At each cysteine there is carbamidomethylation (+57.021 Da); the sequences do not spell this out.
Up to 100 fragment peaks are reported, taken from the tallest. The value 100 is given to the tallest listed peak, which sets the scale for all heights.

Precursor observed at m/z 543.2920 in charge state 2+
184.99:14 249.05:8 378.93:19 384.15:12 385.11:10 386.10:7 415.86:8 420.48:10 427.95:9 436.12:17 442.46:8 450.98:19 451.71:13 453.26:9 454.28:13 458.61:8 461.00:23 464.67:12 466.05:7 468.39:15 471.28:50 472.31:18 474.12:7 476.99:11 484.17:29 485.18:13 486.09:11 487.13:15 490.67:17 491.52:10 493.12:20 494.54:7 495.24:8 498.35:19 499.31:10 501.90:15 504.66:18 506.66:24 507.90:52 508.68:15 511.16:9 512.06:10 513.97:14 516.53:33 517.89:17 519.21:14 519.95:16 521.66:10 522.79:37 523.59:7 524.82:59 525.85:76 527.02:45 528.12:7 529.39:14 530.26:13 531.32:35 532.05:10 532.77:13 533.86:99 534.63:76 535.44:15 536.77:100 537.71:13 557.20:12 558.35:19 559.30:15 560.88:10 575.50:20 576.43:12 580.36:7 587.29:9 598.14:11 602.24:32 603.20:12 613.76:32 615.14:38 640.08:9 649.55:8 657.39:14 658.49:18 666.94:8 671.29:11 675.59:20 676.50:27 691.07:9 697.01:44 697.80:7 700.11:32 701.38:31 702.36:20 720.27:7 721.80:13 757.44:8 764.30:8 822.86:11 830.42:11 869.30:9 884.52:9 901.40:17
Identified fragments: 471.28: y4; 602.24: y5; 701.38: y6; 830.42: y7; 415.86: y7 2+; 901.40: y8; 507.90: y9 2+; 184.99: b2; 484.17: b5; 615.14: b6; 466.05: b5-H2O; 533.86: precursor-H2O 2+; 472.31: y4 13C; 485.18: b5 13C; 603.20: y5 13C
Putative peptide: AIAEVMPQAR
Chance of being right: 0.99
Mods: none
Elemental formula: C46H80N14O14S
Error: -0.4 ppm
Bonds covered: 6 of 9
Observed mass: 1084.569 Da
Stretches of unproven order: P7-R10

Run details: Proteins were digested with trypsin. Fragmented using CID. Low-resolution MS/MS; allow 0.5 m/z on fragment masses.